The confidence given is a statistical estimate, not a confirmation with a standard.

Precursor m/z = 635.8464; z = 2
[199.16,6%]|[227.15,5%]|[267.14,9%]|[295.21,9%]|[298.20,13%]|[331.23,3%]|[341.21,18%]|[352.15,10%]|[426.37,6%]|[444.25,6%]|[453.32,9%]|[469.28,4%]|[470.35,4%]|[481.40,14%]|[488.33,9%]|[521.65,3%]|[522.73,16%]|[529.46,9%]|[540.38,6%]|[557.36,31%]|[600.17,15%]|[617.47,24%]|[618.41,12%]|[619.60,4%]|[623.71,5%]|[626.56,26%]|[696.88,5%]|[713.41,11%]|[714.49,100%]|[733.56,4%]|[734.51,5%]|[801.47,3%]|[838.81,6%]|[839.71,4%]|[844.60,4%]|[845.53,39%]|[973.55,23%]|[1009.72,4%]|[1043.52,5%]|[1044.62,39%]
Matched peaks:
* 470.35 = y4
* 617.47 = y5
* 714.49 = y6
* 845.53 = y7
* 1044.62 = y9
* 522.73 = y9++
* 227.15 = b2
* 426.37 = b4
* 557.36 = b5
* 801.47 = b7
* 453.32 = y4-NH3
* 540.38 = b5-NH3
* 199.16 = a2
* 298.20 = y2 or b3
* 973.55 = y8 or b9
* 618.41 = y5 isotope
ID: LIAQMPFGDIR[+10.0083]
Reliability: 0.99
Mods: a heavy SILAC label on R11
Elemental formula: C51[13C]6H93N11[15N]4O15S
Theoretical neutral mass: 1269.6779 Da
Precursor error: +0.3 ppm
Protein's organism: Staphylococcus aureus
Order not shown by the fragments: A3-Q4, G8-R11

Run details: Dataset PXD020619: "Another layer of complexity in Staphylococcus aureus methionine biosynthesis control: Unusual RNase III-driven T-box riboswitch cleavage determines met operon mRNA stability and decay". Sampled organism(s): Staphylococcus aureus subsp. aureus str. Newman. Experimental condition: strain: Newman; material: cells; medium: chemically defined medium without methionine; treatment: methionine addition after methionine deprivation; dose: 10 mM methionine. enzyme=trypsin. Fragments were measured at unit resolution, so match them within 0.5 m/z.